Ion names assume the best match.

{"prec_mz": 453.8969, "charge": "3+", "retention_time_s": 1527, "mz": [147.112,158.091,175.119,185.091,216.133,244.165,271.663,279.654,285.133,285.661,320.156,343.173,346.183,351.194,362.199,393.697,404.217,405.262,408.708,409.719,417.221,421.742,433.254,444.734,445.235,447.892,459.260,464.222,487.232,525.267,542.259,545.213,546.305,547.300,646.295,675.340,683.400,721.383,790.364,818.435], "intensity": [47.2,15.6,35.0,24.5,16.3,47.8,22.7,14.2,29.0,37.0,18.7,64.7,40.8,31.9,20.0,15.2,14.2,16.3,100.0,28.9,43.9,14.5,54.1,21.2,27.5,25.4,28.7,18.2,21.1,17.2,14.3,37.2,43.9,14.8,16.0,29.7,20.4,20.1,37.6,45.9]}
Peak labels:
147.112 y1
818.435 y8
409.719 y8 2+
447.892 precursor-H2O 3+
185.091 a2
721.383 y7
362.199 y4
320.156 b6 2+
525.267 y5
216.133 y2-H2O
542.259 b5
Candidate peptides:
  PDNSKPPVYGASK, probability 60%

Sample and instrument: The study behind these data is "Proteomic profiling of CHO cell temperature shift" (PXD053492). Source organism: Cricetulus griseus. Digested with trypsin. Mass spectrometer Orbitrap Eclipse, fragmentation HCD.